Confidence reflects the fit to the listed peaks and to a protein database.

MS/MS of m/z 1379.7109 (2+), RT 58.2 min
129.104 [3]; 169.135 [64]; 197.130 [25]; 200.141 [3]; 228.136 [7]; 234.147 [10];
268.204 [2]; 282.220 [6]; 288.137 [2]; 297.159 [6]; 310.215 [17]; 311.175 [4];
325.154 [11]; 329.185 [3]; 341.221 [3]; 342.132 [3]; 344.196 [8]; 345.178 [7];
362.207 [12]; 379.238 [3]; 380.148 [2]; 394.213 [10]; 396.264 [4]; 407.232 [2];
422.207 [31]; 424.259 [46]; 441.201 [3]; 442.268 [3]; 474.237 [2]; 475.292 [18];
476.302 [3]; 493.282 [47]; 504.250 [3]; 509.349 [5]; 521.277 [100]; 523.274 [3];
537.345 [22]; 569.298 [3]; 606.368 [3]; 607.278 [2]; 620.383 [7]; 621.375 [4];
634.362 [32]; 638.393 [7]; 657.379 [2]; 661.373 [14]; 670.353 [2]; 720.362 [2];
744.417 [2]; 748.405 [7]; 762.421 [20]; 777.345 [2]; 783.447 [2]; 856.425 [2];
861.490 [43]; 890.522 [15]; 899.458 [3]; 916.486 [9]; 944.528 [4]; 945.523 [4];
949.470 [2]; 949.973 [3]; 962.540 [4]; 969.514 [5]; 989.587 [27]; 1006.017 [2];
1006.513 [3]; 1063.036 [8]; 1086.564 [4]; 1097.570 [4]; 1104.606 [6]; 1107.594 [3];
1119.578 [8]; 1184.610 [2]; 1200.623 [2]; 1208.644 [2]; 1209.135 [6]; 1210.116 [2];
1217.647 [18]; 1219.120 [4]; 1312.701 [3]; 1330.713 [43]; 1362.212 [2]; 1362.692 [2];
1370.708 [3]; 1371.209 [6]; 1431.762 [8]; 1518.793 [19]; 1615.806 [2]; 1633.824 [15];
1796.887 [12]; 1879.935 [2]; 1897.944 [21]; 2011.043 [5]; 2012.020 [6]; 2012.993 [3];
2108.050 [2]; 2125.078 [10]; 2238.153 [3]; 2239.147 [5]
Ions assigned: y1-H2O 129.104; VP-CO internal 169.135; VP internal 197.130; IN-CO internal 200.141; IN internal 228.136; y2 234.147; TW internal 288.137; a3 297.159; PVI internal 310.215; NVP internal 311.175; b3 325.154; NIT internal 329.185; INI internal 341.221; PED internal 342.132; y3-H2O 344.196; y3-NH3 345.178; y3 362.207; TYD internal 380.148; a4 394.213; b4 422.207; PVIN internal 424.259; PEDV internal 441.201; INIT internal 442.268; y4 475.292; a5 493.282; b5-NH3 504.250; b5 521.277; PVINI internal 537.345; PEDVK internal 569.298; a6 606.368; b6 634.362; PVINIT internal 638.393; y5 661.373; y6-H2O 744.417; b7 748.405; y6 762.421; b8 861.490; y7 890.522; b9-H2O 944.528; y16^2 949.470; y16^2 M+1 949.973; b9 962.540; y8 989.587; y17^2 1006.017; y17^2 M+1 1006.513; y18^2 1063.036; y9 1104.606; b10-H2O 1107.594; y19^2 1119.578; y21-H2O^2 1208.644; y21-NH3^2 1209.135; y21^2 1217.647; y11-H2O 1312.701; y11 1330.713; p-H2O^2 1370.708; p-NH3^2 1371.209; y12 1431.762; y13 1518.793; y14-H2O 1615.806; y14 1633.824; y15 1796.887; y16-H2O 1879.935; y16 1897.944; y18-NH3 2108.050; y18 2125.078; y19 2238.153; y19 M+1 2239.147
First choice: (pyro)-QNVPVINITYDSTPEDVKTWLQSK
Conf.: confident
Calculated mass: 2757.3861 Da; Precursor mass error: +7.7 ppm; Matched intensity: 88%; Backbone bonds with an ion: 19 of 23; Taxon: Homo sapiens; Precursor neutral mass: 2757.407 Da; Residues the ladder does not order: Q1-V3, P14-E15, S23-K24

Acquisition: Taxon: Homo sapiens. The peptides come from proteins digested with trypsin. The technique used to fragment the peptides was HCD.